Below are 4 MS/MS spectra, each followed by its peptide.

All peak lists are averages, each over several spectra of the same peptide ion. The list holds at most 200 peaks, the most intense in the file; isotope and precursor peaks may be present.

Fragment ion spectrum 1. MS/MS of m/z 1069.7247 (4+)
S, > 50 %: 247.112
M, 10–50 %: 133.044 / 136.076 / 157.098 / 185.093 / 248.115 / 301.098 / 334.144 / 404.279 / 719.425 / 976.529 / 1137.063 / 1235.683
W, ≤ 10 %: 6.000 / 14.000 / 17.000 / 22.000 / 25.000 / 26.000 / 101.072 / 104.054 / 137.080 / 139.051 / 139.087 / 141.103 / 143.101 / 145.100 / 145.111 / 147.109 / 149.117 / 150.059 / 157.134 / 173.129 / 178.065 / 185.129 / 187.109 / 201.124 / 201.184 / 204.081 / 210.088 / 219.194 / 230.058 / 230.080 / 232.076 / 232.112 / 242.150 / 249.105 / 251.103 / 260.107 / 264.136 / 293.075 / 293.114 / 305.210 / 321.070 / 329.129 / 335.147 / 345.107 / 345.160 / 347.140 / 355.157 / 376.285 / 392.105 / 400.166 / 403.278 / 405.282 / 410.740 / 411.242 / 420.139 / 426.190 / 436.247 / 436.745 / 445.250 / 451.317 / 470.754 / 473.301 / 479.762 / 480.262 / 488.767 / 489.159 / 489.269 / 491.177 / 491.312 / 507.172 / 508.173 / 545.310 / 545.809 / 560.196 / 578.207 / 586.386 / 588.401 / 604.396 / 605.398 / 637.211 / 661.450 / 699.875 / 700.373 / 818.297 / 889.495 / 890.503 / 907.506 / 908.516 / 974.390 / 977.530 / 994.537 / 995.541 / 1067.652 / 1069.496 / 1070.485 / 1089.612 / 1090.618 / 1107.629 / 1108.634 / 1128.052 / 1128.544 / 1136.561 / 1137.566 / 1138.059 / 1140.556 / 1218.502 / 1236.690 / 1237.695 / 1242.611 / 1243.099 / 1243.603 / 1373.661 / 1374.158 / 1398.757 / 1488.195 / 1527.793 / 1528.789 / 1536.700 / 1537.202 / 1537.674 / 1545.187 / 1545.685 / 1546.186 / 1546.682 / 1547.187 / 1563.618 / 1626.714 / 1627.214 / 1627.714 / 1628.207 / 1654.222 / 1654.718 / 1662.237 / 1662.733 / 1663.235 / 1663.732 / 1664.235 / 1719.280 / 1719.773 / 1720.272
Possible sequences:
* (itraq8)-VSIDTSSLQYENDDLM(ox)RPDFNNDDYAIAC(cam)C(cam)VSPM, probability 85%
* other, probability 15%
Fragment assignments:
mz,ion
150.059,y1 +M
247.112,y2 +P
334.144,y3 +S
404.279,b1 +(itraq8)-V
491.312,b2 +S
604.396,b3 +I
719.425,b4 +D
907.506,b6 +TS
994.537,b7 +S
1107.629,b8 +L
1235.683,b9 +Q
1398.757,b10 +Y
1527.793,b11 +E
473.301,b2-H2O
586.386,b3-H2O
889.495,b6-H2O
976.529,b7-H2O
1089.612,b8-H2O
376.285,a1
157.098,internal-SP-CO
157.134,internal-AI-CO
173.129,internal-SI-CO
185.093,internal-SP
185.129,internal-AI
187.109,internal-VS
201.124,internal-SI
204.081,internal-AC(cam)-CO
230.080,internal-ND
232.076,internal-AC(cam)
232.112,internal-C(cam)V-CO
242.150,internal-LQ
260.107,internal-C(cam)V
293.075,internal-C(cam)C(cam)-CO
293.114,internal-YE
321.070,internal-C(cam)C(cam)
329.129,internal-C(cam)VS-H2O
345.107,internal-NDD
345.160,internal-IAC(cam)
347.140,internal-C(cam)VS
392.105,internal-AC(cam)C(cam)
420.139,internal-C(cam)C(cam)V
491.177,internal-DDLM(ox)
507.172,internal-C(cam)C(cam)VS
508.173,internal-NDDY
101.072,immonium Q
104.054,immonium M
133.044,immonium C(cam)
136.076,immonium Y
305.210,cleaved tag
137.080,immonium Y isotope
248.115,y2 isotope
335.147,y3 isotope
405.282,b1 isotope
605.398,b3 isotope
890.503,b6-H2O isotope
908.516,b6 isotope
977.530,b7-H2O isotope
995.541,b7 isotope
1090.618,b8-H2O isotope
1108.634,b8 isotope
1236.690,b9 isotope
1237.695,b9 2nd isotope
1528.789,b11 isotope

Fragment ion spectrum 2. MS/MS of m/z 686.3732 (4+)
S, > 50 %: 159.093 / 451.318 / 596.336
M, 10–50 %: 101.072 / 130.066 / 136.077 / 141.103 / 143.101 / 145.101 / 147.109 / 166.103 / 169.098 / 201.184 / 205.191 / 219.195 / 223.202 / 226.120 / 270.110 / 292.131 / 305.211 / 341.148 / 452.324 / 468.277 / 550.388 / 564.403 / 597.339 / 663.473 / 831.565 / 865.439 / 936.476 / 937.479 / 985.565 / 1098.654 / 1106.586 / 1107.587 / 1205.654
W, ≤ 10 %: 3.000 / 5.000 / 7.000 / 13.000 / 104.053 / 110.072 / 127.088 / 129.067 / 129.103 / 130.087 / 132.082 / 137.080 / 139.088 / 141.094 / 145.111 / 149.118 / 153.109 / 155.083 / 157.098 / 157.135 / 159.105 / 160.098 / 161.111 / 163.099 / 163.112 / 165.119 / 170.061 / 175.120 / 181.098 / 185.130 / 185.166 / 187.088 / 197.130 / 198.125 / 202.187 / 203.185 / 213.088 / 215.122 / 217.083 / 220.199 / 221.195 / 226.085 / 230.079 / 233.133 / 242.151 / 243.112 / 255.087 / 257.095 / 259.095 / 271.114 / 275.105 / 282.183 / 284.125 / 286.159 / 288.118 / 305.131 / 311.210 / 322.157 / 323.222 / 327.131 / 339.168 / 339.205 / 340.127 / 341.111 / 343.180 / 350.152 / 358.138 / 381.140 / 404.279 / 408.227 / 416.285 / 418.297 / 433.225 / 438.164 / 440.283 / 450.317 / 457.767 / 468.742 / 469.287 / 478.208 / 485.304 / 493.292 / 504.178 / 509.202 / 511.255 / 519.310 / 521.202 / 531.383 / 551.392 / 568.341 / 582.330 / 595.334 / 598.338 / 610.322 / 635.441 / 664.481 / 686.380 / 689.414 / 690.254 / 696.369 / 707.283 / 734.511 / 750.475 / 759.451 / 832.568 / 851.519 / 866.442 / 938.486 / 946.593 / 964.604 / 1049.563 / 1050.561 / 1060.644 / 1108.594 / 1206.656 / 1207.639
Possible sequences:
* (itraq8)-YQPGDALGVWYQNDPALVK(itraq8), probability 99%
Fragment assignments:
mz,ion
451.318,y1 +K(itraq8)
550.388,y2 +V
663.473,y3 +L
734.511,y4 +A
831.565,y5 +P
416.285,y5++
946.593,y6 +D
1060.644,y7 +N
468.277,b1 +(itraq8)-Y
596.336,b2 +Q
865.439,b5 +PGD
936.476,b6 +A
1049.563,b7 +L
1106.586,b8 +G
1205.654,b9 +V
440.283,a1
568.341,a2
686.380,precursor++++
127.088,internal-PG-CO
129.103,internal-GV-CO
141.103,internal-PA-CO
155.083,internal-PG
157.098,internal-GV
157.135,internal-AL-CO
169.098,internal-PA
185.130,internal-AL
198.125,internal-QP-CO
213.088,internal-DP
226.120,internal-QP
230.079,internal-ND
242.151,internal-ALG
243.112,internal-QN
270.110,internal-PGD
282.183,internal-PAL
284.125,internal-DPA
286.159,internal-VW
292.131,internal-YQ
322.157,internal-WY-CO
327.131,internal-NDP
341.148,internal-PGDA
343.180,internal-GVW
350.152,internal-WY
358.138,internal-QND
478.208,internal-WYQ
511.255,internal-PGDALG
521.202,internal-YQND
101.072,immonium Q
136.077,immonium Y
159.093,immonium W
305.211,cleaved tag
137.080,immonium Y isotope
160.098,immonium W isotope
271.114,internal-PGD isotope
452.324,y1 isotope
469.287,b1 isotope
551.392,y2 isotope
597.339,b2 isotope
598.338,b2 2nd isotope
664.481,y3 isotope
832.568,y5 isotope
866.442,b5 isotope
937.479,b6 isotope
938.486,b6 2nd isotope
1050.561,b7 isotope
1107.587,b8 isotope
1108.594,b8 2nd isotope
1206.656,b9 isotope
1207.639,b9 2nd isotope

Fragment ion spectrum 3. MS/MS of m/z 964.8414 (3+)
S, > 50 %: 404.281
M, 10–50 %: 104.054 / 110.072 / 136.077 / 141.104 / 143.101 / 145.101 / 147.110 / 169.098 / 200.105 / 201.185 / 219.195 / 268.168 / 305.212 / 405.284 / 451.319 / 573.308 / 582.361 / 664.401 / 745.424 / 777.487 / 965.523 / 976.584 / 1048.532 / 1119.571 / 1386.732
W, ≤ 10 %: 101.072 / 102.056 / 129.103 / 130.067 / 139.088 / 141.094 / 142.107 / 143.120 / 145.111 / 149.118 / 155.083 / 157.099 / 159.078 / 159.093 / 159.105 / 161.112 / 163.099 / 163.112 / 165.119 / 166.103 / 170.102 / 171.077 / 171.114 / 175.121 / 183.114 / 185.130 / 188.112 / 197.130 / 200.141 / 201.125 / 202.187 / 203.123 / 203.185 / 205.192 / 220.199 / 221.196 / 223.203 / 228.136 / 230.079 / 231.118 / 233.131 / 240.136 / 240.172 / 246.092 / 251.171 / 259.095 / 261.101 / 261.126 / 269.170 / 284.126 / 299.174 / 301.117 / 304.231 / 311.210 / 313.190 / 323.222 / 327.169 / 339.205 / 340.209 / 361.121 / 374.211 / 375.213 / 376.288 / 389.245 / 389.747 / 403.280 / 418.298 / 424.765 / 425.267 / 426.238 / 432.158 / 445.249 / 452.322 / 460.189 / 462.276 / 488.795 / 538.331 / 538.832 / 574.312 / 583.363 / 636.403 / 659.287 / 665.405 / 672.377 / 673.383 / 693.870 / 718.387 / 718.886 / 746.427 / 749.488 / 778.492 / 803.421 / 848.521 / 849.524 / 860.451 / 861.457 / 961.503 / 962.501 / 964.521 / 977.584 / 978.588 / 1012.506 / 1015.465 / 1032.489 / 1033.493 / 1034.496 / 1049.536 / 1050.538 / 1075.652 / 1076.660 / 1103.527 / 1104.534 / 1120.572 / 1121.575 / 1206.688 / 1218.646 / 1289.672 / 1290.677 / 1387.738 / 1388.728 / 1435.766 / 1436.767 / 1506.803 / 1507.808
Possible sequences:
* (itraq8)-VPYIAQVMNDAPAVASTDYMK(itraq8), probability 99%
Fragment assignments:
mz,ion
451.319,y1 +K(itraq8)
582.361,y2 +M
745.424,y3 +Y
860.451,y4 +D
961.503,y5 +T
1048.532,y6 +S
1119.571,y7 +A
1218.646,y8 +V
1289.672,y9 +A
1386.732,y10 +P
693.870,y10++
404.281,b1 +(itraq8)-V
664.401,b3 +PY
777.487,b4 +I
848.521,b5 +A
976.584,b6 +Q
1075.652,b7 +V
1206.688,b8 +M
1435.766,b10 +ND
1506.803,b11 +A
376.288,a1
636.403,a3
749.488,a4
240.136,internal-APA
268.168,internal-PAV
284.126,internal-DAP
299.174,internal-AQV
301.117,internal-NDA
313.190,internal-IAQ
339.205,internal-APAV
361.121,internal-MND
374.211,internal-PYI
426.238,internal-PAVAS
432.158,internal-MNDA
445.249,internal-PYIA
460.189,internal-VMND
573.308,internal-PYIAQ
672.377,internal-PYIAQV
101.072,immonium Q
104.054,immonium M
136.077,immonium Y
305.212,cleaved tag
269.170,internal-PAV isotope
340.209,internal-APAV isotope
375.213,internal-PYI isotope
405.284,b1 isotope
452.322,y1 isotope
574.312,internal-PYIAQ isotope
583.363,y2 isotope
665.405,b3 isotope
673.383,internal-PYIAQV isotope
746.427,y3 isotope
778.492,b4 isotope
849.524,b5 isotope
861.457,y4 isotope
962.501,y5 isotope
977.584,b6 isotope
978.588,b6 2nd isotope
1049.536,y6 isotope
1050.538,y6 2nd isotope
1076.660,b7 isotope
1120.572,y7 isotope
1121.575,y7 2nd isotope
1290.677,y9 isotope
1387.738,y10 isotope
1388.728,y10 2nd isotope
1436.767,b10 isotope
1507.808,b11 isotope

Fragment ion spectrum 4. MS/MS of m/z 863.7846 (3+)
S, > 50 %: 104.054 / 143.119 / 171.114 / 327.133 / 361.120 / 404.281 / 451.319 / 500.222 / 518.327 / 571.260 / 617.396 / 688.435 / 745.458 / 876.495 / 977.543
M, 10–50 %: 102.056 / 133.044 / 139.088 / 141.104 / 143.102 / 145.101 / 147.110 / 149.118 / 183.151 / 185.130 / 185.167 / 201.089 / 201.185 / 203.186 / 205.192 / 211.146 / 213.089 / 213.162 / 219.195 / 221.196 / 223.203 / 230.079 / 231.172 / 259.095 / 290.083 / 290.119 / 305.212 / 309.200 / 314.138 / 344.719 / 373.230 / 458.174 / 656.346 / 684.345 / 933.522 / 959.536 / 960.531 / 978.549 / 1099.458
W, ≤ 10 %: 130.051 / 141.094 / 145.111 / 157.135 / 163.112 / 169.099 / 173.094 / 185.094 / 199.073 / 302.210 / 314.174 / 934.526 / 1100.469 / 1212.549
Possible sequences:
* (itraq8)-VNVAGMTPDNMAPLC(cam)EAIVAVL, probability 90%
Fragment assignments:
mz,ion
231.172,y2 +VL
302.210,y3 +A
404.281,b1 +(itraq8)-V
518.327,b2 +N
617.396,b3 +V
688.435,b4 +A
745.458,b5 +G
876.495,b6 +M
977.543,b7 +T
213.162,y2-H2O
959.536,b7-H2O
290.119,internal-GMT
314.138,internal-TPD
314.174,internal-EAI
327.133,internal-PDN
361.120,internal-DNM
458.174,internal-PDNM
500.222,internal-PLC(cam)E
571.260,internal-PLC(cam)EA
684.345,internal-PLC(cam)EAI
102.056,immonium E
104.054,immonium M
133.044,immonium C(cam)
305.212,cleaved tag
960.531,b7-H2O isotope
978.549,b7 isotope

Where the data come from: The sample was sourced from Escherichia coli. The method of fragmentation was HCD.